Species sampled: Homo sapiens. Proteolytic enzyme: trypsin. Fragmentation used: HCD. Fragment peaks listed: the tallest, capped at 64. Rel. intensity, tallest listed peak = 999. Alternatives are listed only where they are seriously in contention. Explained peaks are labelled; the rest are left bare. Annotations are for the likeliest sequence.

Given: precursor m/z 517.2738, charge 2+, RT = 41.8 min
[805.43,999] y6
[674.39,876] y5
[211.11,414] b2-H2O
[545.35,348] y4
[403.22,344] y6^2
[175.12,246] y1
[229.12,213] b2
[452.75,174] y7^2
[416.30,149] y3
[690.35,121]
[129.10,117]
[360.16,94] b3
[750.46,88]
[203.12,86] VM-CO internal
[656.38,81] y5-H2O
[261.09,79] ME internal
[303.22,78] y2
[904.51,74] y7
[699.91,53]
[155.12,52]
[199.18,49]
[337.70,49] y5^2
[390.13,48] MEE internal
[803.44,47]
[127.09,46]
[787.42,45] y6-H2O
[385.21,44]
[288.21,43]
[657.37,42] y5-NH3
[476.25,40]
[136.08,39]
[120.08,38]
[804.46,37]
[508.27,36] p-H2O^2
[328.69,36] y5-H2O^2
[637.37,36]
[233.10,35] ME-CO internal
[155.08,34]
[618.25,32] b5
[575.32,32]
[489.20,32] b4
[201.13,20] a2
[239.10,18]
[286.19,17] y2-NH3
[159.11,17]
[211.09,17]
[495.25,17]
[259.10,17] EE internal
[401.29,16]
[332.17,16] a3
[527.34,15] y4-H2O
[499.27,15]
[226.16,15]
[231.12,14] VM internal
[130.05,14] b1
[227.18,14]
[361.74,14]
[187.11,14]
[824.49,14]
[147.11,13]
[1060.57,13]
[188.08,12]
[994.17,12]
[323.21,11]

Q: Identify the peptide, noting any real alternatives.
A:
1. [Acetyl]-SVMEELKR, probability 99%

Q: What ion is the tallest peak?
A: m/z 805.43 is identified as y6, representing the last 6 residues (MEELKR), charge 1+.